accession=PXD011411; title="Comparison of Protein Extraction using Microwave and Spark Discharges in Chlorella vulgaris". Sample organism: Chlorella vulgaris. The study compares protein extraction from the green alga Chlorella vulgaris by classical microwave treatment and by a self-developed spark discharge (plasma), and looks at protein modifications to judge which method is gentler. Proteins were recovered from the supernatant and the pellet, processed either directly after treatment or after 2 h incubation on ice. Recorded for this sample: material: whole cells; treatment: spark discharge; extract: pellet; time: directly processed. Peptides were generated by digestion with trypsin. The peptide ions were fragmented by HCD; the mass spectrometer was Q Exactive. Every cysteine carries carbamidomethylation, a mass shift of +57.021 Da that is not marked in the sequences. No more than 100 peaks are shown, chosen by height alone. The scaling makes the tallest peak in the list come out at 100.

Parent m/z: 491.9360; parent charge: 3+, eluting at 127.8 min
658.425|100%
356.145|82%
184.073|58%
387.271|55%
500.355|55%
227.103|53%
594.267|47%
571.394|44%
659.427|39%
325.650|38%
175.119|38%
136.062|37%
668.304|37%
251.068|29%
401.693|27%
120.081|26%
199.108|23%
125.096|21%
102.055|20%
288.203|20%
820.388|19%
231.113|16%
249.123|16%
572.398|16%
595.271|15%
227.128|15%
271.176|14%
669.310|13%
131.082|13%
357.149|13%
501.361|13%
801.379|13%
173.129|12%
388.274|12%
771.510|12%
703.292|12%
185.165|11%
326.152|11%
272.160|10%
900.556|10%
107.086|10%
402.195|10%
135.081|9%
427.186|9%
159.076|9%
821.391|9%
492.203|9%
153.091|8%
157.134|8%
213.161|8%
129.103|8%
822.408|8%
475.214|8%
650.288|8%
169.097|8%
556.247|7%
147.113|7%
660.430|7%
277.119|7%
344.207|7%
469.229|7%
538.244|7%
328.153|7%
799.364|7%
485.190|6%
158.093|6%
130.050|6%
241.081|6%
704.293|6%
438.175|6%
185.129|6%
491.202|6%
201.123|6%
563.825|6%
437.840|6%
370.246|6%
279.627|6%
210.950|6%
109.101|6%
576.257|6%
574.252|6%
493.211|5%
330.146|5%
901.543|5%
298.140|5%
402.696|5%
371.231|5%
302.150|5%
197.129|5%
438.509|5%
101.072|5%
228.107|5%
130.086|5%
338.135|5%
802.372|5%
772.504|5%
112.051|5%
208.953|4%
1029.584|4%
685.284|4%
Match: EFAPEEISAIVLR
Estimated probability: 99%
Modified residues: none; Molecular formula: C67H108N16O21; Precursor mass error: -0.9 ppm; Explained intensity: 46%; Backbone bonds with an ion: 10 of 12; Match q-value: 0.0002; Protein match: Uncharacterized protein (D9Q98_000331, A0A9D4TXZ2); Residues: 153-165; Organism: Chlorella vulgaris; Neutral mass: 1472.786 Da; Residues whose order the peaks leave open: E1-F2, P4-E5
Matched peaks:
- a1, 102.055
- Imm-F, 120.081
- y1-NH3, 158.093
- y1, 175.119
- a2, 249.123
- y2-NH3, 271.176
- internal ISA, 272.160
- b2, 277.119
- y2, 288.203
- internal APE, 298.140
- b3-H2O, 330.146
- internal PEE-H2O, 338.135
- internal PEE, 356.145
- internal PEE iso1, 357.149
- y3-NH3, 370.246
- internal SAIV, 371.231
- y3, 387.271
- y3 iso1, 388.274
- internal APEE, 427.186
- internal PEEI, 469.229
- y4, 500.355
- y4 iso1, 501.361
- y10++, 563.825
- y5, 571.394
- y5 iso1, 572.398
- b5, 574.252
- y6, 658.425
- y6 iso1, 659.427
- y6 iso2, 660.430
- b6-H2O, 685.284
- b6, 703.292
- b6 iso1, 704.293
- y7, 771.510
- y8, 900.556